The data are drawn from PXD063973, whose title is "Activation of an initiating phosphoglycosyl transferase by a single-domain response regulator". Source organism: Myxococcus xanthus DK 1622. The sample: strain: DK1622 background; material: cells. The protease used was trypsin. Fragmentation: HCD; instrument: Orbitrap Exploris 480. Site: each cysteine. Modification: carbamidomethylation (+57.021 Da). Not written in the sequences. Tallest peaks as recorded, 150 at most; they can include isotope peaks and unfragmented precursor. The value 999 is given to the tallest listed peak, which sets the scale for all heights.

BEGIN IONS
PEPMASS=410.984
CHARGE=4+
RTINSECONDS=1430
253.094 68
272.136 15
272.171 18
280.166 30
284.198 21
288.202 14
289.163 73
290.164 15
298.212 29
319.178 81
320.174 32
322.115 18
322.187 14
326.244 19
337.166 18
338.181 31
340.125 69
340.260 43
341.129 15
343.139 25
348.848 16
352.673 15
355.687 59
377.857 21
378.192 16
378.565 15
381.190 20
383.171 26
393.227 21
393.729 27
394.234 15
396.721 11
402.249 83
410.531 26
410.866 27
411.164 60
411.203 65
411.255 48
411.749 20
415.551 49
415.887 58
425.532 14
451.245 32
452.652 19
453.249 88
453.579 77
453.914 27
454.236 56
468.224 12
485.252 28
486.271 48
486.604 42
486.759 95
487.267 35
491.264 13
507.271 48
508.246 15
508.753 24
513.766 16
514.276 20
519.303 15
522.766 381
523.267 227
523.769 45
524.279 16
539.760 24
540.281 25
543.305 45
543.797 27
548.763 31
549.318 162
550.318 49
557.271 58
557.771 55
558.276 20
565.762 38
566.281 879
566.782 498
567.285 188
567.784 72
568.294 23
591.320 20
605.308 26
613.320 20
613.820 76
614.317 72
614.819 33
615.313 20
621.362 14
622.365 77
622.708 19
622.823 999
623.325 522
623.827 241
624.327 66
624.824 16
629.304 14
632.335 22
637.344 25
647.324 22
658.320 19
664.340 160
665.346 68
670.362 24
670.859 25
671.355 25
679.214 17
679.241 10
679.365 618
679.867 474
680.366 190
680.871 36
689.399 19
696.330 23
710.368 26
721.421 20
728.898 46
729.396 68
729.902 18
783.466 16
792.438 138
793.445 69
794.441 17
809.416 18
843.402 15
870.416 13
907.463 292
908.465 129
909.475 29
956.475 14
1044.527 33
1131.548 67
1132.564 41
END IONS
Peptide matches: {"ALVLISHDKDFLNR": "99%"}
Chemical formula: C74H121N21O21; Calculated monoisotopic mass: 1639.9046 Da; Intensity explained: 81%; Bonds covered: 12 of 13; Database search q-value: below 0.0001; Protein: Probable ATP-binding protein YbiT (MXAN_3339, Q1D735)
Assignments:
* 289.163 = y2
* 402.249 = y3
* 549.318 = y4
* 664.340 = y5
* 792.438 = y6
* 396.721 = y6^2+
* 907.463 = y7
* 454.236 = y7^2+
* 1044.527 = y8
* 522.766 = y8^2+
* 348.848 = y8^3+
* 1131.548 = y9
* 566.281 = y9^2+
* 377.857 = y9^3+
* 622.823 = y10^2+
* 415.551 = y10^3+
* 679.365 = y11^2+
* 453.249 = y11^3+
* 728.898 = y12^2+
* 486.271 = y12^3+
* 393.227 = y13^4+
* 284.198 = b3
* 272.136 = y2-17
* 647.324 = y5-17
* 513.766 = y8-18^2+
* 557.271 = y9-18^2+
* 613.820 = y10-18^2+
* 670.362 = y11-18^2+
* 670.859 = y11-17^2+
* 253.094 = int HD
* 320.174 = int ISH-18
* 322.115 = int SHD-18
* 326.244 = int LVL
* 338.181 = int ISH
* 340.125 = int SHD
* 381.190 = int HDK
* 468.224 = int SHDK
* 290.164 = y2 isotope
* 341.129 = int SHD isotope
* 378.192 = y9^3+ isotope
* 415.887 = y10^3+ isotope
* 486.604 = y12^3+ isotope
* 523.267 = y8^2+ isotope
* 523.769 = y8^2+ 2nd isotope
* 550.318 = y4 isotope
* 557.771 = y9-18^2+ isotope
* 558.276 = y9-18^2+ 2nd isotope
* 566.782 = y9^2+ isotope
* 567.285 = y9^2+ 2nd isotope
* 567.784 = y9^2+ 3rd isotope
* 614.317 = y10-18^2+ isotope
* 614.819 = y10-18^2+ 2nd isotope
* 623.325 = y10^2+ isotope
* 623.827 = y10^2+ 2nd isotope
* 624.327 = y10^2+ 3rd isotope
* 665.346 = y5 isotope
* 671.355 = y11-17^2+ isotope
* 679.867 = y11^2+ isotope
* 680.366 = y11^2+ 2nd isotope
* 680.871 = y11^2+ 3rd isotope
* 729.396 = y12^2+ isotope
* 729.902 = y12^2+ 2nd isotope
* 793.445 = y6 isotope
* 794.441 = y6 2nd isotope
* 908.465 = y7 isotope
* 909.475 = y7 2nd isotope